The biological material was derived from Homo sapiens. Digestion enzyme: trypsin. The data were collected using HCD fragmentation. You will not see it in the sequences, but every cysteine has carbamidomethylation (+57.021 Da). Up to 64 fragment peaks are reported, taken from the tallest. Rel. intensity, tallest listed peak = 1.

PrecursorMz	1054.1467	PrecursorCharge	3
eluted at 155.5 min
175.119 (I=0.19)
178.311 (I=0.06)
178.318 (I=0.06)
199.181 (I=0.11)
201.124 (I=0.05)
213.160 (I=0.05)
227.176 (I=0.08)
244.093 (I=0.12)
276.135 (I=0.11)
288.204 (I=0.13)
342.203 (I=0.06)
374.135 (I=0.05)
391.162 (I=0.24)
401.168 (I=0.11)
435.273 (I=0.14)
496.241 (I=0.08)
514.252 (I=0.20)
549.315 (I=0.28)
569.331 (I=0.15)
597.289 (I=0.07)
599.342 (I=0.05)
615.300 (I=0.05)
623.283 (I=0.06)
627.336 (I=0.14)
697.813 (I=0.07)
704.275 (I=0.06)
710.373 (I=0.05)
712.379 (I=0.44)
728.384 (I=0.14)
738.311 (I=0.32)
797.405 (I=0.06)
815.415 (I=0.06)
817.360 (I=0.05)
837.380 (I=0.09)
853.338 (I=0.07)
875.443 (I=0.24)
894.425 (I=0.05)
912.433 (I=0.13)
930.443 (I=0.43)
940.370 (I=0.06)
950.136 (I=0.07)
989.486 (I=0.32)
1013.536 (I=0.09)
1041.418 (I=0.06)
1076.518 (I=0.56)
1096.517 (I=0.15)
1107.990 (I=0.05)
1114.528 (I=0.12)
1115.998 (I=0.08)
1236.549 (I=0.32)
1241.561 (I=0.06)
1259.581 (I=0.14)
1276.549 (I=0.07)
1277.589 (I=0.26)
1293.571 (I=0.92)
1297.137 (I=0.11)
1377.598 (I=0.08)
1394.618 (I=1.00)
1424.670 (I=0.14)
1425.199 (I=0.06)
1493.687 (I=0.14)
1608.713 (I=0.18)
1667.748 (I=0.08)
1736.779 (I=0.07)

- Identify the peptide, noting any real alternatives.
  LLDGDLTSDPSYFQN(+0.98)VTGCSNYYNFLR
Conf.: 0.98

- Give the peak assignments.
  175.119 (y1+), 199.181 (a2+), 201.124 (int VT), 227.176 (b2+), 244.093 (int QN(+0.98)), 276.135 (int FQ), 288.204 (y2+), 342.203 (b3+), 391.162 (int FQN(+0.98)), 401.168 (int LDGD), 435.273 (y3+), 496.241 (b5-H2O+), 514.252 (b5+), 549.315 (y4+), 599.342 (a6+), 623.283 (int PSYFQ), 627.336 (b6+), 697.813 (y11++), 710.373 (b7-H2O+), 712.379 (y5+), 728.384 (b7+), 738.311 (int PSYFQN(+0.98)), 797.405 (b8-H2O+), 815.415 (b8+), 875.443 (y6+), 912.433 (b9-H2O+), 930.443 (b9+), 989.486 (y7+), 1076.518 (y8+), 1096.517 (b11-H2O+), 1114.528 (b11+), 1115.998 (y18++), 1236.549 (y9+), 1259.581 (b12-H2O+), 1276.549 (y10-NH3+), 1277.589 (b12+), 1293.571 (y10+), 1377.598 (y11-NH3+), 1394.618 (y11+), 1424.670 (b13+), 1493.687 (y12+), 1608.713 (y13+), 1667.748 (b15+), 1736.779 (y14+)

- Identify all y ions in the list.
  y1, y2, y3, y4, y5, y6, y7, y8, y9, y10, y11, y12, y13, y14 and y18.

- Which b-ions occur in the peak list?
  b2, b3, b5, b6, b7, b8, b9, b11, b12, b13 and b15.

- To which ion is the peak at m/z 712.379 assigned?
  The m/z 712.379 peak is y5+, meaning the last 5 residues (YNFLR), charge 1+.